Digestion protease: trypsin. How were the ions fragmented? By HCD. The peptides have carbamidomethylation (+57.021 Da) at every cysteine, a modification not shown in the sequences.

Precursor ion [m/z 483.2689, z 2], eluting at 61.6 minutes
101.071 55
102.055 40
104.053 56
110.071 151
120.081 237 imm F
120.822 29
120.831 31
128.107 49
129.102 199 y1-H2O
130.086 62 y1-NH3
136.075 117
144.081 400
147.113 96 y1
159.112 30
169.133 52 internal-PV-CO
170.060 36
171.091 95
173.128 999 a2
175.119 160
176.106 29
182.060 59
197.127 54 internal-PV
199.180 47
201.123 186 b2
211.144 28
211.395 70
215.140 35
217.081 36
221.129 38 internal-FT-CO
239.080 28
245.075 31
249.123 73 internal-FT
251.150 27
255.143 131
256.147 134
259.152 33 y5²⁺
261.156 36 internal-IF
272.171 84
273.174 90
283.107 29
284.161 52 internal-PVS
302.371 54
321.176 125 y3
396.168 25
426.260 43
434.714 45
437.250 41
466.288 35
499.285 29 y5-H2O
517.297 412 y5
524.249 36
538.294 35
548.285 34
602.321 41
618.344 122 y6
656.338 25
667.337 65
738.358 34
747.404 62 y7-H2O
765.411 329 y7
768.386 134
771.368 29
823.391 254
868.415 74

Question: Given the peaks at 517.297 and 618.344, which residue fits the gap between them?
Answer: Observed difference: 101.047. Matching residue: threonine (T). Residue mass: 101.048.

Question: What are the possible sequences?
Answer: SIFTPVSSK
Conf.: 0.99

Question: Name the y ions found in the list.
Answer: y1, y3, y5, y6 and y7.

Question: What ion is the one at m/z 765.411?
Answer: At m/z 765.411: y7, corresponding to the last 7 residues (FTPVSSK), charge 1+.